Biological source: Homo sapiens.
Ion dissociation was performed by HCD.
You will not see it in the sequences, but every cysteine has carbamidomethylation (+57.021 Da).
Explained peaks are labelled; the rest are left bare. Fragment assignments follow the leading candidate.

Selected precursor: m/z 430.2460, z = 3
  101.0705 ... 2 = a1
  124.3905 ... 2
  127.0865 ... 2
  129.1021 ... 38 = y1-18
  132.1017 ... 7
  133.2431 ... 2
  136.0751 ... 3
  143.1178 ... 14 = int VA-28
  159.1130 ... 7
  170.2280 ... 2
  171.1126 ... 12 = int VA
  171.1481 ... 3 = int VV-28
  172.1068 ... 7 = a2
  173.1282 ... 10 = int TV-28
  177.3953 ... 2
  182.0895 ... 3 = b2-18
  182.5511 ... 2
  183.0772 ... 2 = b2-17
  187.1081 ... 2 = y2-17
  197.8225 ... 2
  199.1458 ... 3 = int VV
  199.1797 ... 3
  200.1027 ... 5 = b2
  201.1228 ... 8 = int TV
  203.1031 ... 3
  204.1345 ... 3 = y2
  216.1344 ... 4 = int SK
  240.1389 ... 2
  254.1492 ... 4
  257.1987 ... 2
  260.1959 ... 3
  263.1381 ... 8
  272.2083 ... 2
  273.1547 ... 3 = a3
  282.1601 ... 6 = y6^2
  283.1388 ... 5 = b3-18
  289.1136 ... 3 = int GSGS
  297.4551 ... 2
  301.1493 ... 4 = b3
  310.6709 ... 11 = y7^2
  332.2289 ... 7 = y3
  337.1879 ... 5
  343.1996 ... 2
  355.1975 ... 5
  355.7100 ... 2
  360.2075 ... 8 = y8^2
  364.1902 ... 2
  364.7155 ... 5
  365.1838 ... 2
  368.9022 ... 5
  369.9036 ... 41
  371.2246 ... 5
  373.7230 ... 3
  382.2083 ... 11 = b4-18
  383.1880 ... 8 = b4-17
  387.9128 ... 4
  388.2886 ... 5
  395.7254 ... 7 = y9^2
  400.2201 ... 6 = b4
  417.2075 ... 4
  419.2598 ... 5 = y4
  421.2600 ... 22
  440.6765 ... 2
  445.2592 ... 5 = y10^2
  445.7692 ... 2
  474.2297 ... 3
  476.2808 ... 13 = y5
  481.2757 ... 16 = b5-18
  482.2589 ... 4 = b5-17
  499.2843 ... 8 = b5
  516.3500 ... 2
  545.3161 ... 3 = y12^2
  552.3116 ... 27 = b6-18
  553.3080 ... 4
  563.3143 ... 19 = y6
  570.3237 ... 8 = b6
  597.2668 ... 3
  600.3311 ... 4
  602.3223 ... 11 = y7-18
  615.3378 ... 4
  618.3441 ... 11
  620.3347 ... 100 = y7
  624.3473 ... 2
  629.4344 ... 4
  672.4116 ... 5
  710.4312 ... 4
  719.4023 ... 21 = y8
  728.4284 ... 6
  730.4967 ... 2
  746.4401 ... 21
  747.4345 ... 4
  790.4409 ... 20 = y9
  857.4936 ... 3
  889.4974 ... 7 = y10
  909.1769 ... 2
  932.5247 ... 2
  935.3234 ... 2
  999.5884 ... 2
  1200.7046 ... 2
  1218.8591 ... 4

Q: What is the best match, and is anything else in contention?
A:
- QATVVAVGSGSKGK (confidence 99%)

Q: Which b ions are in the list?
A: b2, b3, b4, b5 and b6.

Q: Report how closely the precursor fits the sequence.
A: The computed m/z is 430.2455; the error is therefore +1.2 ppm.

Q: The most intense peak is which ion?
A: The signal at m/z 620.3347 corresponds to y7, namely the last 7 residues (GSGSKGK), charge 1+.